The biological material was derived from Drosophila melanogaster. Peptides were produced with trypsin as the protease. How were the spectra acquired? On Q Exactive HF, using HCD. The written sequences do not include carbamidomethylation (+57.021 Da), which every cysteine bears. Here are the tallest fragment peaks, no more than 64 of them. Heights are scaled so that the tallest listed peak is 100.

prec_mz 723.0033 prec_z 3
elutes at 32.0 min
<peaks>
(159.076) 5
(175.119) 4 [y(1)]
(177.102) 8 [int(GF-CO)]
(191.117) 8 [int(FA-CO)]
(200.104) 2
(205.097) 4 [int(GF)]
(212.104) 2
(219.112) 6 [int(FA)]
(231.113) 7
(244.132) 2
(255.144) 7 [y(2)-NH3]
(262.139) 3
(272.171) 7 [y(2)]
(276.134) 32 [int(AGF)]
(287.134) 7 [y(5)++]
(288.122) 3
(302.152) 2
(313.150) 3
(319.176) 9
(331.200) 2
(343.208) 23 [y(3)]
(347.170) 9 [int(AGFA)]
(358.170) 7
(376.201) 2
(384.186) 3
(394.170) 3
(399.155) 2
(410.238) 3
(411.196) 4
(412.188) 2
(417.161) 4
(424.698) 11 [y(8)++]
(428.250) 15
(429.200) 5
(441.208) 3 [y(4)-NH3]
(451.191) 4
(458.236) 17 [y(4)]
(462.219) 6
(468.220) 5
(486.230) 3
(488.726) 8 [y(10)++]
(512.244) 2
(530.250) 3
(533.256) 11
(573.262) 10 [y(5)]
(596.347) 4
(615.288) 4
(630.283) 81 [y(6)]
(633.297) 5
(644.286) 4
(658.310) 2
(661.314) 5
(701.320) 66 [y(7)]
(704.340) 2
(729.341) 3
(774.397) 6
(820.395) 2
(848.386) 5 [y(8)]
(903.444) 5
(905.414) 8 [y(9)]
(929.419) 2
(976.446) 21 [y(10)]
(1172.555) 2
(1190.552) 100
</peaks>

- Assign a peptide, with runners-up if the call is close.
  LVIDNGSGM(+15.99)CKAGFAGDDAPR
Probability correct: 99%

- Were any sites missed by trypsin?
  The peptide has 1, after K11.